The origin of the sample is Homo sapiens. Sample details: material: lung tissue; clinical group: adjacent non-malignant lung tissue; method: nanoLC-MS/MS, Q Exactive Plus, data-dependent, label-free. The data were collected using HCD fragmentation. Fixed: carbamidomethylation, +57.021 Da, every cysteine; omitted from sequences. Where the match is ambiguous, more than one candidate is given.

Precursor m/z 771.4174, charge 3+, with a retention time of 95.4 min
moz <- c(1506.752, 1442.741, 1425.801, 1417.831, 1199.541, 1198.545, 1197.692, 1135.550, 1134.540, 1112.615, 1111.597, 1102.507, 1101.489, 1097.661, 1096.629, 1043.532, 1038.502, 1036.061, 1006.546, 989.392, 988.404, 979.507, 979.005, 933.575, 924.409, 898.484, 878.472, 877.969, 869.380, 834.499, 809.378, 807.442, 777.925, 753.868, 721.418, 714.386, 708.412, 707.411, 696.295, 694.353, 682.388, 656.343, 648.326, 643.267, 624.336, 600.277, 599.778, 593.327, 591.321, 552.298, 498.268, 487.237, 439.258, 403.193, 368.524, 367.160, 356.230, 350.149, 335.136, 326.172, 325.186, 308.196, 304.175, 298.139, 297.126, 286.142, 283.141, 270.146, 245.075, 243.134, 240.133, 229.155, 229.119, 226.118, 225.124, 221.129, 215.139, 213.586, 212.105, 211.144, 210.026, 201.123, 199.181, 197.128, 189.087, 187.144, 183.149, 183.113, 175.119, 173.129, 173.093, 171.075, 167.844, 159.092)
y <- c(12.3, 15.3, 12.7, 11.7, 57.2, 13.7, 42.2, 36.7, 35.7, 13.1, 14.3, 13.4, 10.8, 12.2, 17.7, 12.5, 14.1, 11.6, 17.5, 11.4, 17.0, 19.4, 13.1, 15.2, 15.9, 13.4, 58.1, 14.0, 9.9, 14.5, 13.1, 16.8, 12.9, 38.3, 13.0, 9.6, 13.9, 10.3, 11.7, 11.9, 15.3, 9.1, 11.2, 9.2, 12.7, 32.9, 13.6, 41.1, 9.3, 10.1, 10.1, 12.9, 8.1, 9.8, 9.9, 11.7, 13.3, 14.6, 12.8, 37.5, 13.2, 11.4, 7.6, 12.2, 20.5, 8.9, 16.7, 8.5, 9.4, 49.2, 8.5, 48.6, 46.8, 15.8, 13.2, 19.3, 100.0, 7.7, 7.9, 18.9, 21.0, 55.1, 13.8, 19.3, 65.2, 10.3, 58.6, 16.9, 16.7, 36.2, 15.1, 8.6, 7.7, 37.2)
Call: EIIDSSLEDITYVLKPTFTK - 90%
Chemical formula: C106H170N22O35 | Calculated mass: 2311.2199 Da | Backbone bonds with an ion: 11 of 19 | Taxon: Homo sapiens | Measured neutral mass: 2311.230 Da | Order taken from the database: E1-I2, D4-S5, S6-L7, D9-I10, P16-K20
Fragment assignments:
a2+ 215.139
b2+ 243.134
y10+ 1197.692
y5+ 593.327
y17++ 13C 979.507
y9+ 1096.629
y8+ 933.575
y7+ 834.499
y15++ 877.969
b2-H2O+ 225.124
y17++ 979.005
y6+ 721.418
y13++ 777.925
y12+ 1425.801
y4-NH3++ 240.133